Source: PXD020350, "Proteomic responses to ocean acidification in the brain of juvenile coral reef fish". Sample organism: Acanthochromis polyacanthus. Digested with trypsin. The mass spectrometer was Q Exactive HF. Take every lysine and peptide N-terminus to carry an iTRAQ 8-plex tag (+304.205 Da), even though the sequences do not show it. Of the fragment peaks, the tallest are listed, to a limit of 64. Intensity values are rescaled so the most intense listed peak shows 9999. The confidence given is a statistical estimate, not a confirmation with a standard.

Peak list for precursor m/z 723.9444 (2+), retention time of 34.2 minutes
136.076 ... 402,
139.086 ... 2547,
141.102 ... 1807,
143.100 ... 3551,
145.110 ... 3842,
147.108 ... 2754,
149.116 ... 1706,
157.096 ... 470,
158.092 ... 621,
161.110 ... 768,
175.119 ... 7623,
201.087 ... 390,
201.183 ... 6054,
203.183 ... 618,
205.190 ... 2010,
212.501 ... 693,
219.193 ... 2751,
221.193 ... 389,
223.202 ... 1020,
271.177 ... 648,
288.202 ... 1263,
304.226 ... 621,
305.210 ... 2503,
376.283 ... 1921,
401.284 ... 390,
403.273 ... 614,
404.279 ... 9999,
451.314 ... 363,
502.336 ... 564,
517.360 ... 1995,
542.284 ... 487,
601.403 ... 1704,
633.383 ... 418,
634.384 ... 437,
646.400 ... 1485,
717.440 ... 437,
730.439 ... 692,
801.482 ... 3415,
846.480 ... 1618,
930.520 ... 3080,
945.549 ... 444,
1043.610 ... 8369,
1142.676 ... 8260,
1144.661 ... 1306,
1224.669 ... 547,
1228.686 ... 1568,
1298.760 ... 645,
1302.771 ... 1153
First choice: VLEAEVTLLR (prob. 0.99)
PTMs: only the fixed ones; Elemental formula: C58[13C]7H115N16[15N]O19; Precursor error: -1.2 ppm; Matched intensity: 51%; Bond coverage: 9 of 9; Protein match: Neuronal intermediate filament family member 1 (A0A3Q1FXX1); Location: 123-132; Neutral mass: 1445.874 Da
Fragment assignments: 175.119 [y1+], 288.202 [y2+], 401.284 [y3+], 502.336 [y4+], 601.403 [y5+], 730.439 [y6+], 801.482 [y7+], 930.520 [y8+], 1043.610 [y9+], 404.279 [b1+], 517.360 [b2+], 646.400 [b3+], 717.440 [b4+], 846.480 [b5+], 945.549 [b6+], 158.092 [y1-NH3+], 271.177 [y2-NH3+], 376.283 [a1+], 201.087 [internal EA], 305.210 [intact tag]